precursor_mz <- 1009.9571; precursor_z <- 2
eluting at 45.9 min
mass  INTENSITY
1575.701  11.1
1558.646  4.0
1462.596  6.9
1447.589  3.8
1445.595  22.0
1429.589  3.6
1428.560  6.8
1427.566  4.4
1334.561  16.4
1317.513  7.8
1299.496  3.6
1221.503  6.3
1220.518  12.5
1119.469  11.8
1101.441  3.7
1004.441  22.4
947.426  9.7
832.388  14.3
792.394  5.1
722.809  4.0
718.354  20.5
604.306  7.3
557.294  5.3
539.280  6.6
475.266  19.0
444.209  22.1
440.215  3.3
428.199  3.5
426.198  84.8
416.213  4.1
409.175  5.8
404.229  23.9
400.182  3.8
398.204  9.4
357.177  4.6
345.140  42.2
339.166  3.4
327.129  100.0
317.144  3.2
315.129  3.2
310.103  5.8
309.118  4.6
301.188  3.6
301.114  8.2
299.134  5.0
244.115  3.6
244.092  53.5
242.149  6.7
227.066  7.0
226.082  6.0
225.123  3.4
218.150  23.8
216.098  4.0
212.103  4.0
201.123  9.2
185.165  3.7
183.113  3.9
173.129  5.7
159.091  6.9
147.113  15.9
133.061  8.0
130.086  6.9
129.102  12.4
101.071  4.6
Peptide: DQTVIQNTDGN(deam)NNEAWAK
Probability correct: 0.90
Not ruled out: DQTVIQNTDGNN(deam)NEAWAK - 0.10
Positional isomers that this scan does not fully resolve.
PTMs: deamidation on N11
Formula: C83H127N25O34
Calculated monoisotopic mass: 2017.8977 Da
Matched intensity: 81%
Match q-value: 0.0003
Measured neutral mass: 2017.900 Da
Residues whose order the peaks leave open: D1-Q2
Assignments, taking the likeliest candidate:
101.071,imm. Q
129.102,y1-H2O
130.086,y1-NH3
147.113,y1
159.091,imm. W
201.123,y2-NH3
216.098,a2
218.150,y2
226.082,b2-H2O
227.066,b2-NH3
242.149,internal-IQ
244.092,b2
315.129,internal-NEA
317.144,a3
327.129,b3-H2O
345.140,b3
404.229,y3
416.213,a4
426.198,b4-H2O
444.209,b4
475.266,y4
539.280,b5-H2O
557.294,b5
604.306,y5
718.354,y6
722.809,y13-H2O++
832.388,y7
947.426,y8
1004.441,y9
1119.469,y10
1220.518,y11
1334.561,y12
1445.595,y13-NH3
1575.701,y14

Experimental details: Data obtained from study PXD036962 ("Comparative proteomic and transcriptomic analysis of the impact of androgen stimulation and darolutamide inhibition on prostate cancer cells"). The sample was obtained from Homo sapiens. Androgen-sensitive VCaP prostate cancer cells were stimulated with the synthetic androgen R1881 and treated with the AR antagonist darolutamide, and profiled by label-free proteomics at two time points. The study compares protein responses with transcript responses to androgen stimulation and AR inhibition. Conditions of this sample: strain: VCaP; material: prostate cancer cell line. Digestion was done with trypsin. For these measurements the instrument was Q Exactive Plus and fragmentation was done by HCD.